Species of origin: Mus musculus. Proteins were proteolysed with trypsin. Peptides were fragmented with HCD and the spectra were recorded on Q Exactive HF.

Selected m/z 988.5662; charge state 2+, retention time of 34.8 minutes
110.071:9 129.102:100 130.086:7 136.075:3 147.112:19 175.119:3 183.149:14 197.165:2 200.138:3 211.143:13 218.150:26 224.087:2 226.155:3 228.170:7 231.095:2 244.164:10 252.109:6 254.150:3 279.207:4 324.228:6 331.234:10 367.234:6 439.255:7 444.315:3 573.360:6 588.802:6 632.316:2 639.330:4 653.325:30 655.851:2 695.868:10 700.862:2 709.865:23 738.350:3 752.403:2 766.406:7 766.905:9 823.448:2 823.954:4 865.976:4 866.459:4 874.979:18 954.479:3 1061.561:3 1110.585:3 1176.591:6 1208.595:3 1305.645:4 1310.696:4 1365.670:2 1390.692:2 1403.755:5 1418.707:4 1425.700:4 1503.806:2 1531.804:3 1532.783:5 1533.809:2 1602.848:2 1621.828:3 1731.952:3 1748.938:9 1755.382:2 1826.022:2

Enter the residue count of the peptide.
Peptide length = 17 residues.

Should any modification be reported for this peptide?
Yes, it bears deamidation on N6.

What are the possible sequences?
* VKPLLN[+0.9840]SIRHEDELLAK 90%

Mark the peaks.
147.11	y1 +K
218.15	y2 +A
331.23	y3 +L
444.32	y4 +L
573.36	y5 +E
954.48	y8 +HED
1110.59	y9 +R
1310.70	y11 +SI
655.85	y11^2
1748.94	y15
874.98	y15^2
228.17	b2 +VK
1403.76	b12
1532.78	b13 +E
766.91	b13^2
823.45	b14^2 +L
129.10	y1-H2O
130.09	y1-NH3
200.14	y2-H2O
865.98	y15-H2O^2
866.46	y15-NH3^2
211.14	b2-NH3
324.23	int(PLL)
439.26	int(PLLN[+0.9840])
110.07	imm H
823.95	b14^2 iso1

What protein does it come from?
Myosin-9 (Myh9, Q8VDD5), residues 834 to 850.

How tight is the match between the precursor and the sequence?
The expected m/z is 988.5624, making the error +3.9 ppm.

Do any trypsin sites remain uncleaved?
Yes: after R9 (1 in all).